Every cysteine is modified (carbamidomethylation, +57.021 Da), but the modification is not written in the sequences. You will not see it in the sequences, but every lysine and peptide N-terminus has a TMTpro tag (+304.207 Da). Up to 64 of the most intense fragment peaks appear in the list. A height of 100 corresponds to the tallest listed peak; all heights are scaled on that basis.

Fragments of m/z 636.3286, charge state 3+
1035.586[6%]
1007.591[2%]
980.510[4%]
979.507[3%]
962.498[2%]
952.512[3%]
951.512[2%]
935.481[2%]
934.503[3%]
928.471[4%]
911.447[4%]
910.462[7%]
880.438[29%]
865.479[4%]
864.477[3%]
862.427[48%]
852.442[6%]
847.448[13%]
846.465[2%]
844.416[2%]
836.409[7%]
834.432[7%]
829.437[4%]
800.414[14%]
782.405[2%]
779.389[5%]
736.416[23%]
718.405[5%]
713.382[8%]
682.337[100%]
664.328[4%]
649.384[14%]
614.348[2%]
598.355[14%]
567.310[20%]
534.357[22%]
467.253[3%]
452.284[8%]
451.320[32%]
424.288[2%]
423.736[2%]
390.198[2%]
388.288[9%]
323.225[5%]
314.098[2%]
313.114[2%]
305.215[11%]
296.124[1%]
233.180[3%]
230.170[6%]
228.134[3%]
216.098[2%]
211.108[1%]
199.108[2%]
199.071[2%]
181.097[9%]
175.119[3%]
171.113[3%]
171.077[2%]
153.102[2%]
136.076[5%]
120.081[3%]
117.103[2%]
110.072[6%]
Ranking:
1. FDDPTVQSDM[Oxidation]K, probability 0.99
Chemical formula: C70[13C]14H133N15[15N]4O28S | Theoretical neutral mass: 1905.9639 Da | Precursor error: +0.0 ppm | Explained intensity: 76% | Protein match: Heat shock-related 70 kDa protein 2 (HSPA2, A0A9F2WGJ4) | Protein positions: 79-89 | Measured neutral mass: 1905.964 Da | Order taken from the database: none
Matched peaks:
y1 +K: 451.320
y2 +M[Oxidation]: 598.355
y3 +D: 713.382
y4 +S: 800.414
y5 +Q: 928.471
b1 +F: 452.284
b2 +D: 567.310
b3 +D: 682.337
b4 +P: 779.389
b5 +T: 880.438
b6 +V: 979.507
y2-CH4SO: 534.357
y3-CH4SO: 649.384
y4-CH4SO: 736.416
y4-H2O: 782.405
y5-CH4SO: 864.477
y5-H2O: 910.462
y5-NH3: 911.447
b3-H2O: 664.328
b5-H2O: 862.427
a1: 424.288
a5: 852.442
a6: 951.512
internal-PT-CO: 171.113
internal-PT-H2O: 181.097
internal-PT: 199.108
internal-QS: 216.098
internal-VQ: 228.134
F immonium: 120.081
cleaved tag: 305.215

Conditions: Species sampled: Python bivittatus. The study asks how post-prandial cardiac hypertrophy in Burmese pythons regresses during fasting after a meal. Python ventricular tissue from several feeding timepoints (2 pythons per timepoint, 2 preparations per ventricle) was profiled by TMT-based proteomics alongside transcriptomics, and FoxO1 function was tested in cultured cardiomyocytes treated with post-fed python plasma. The protease here was trypsin. Acquisition was done on Q Exactive HF-X. Charge deconvolution was applied to those fragments whose charge was readable.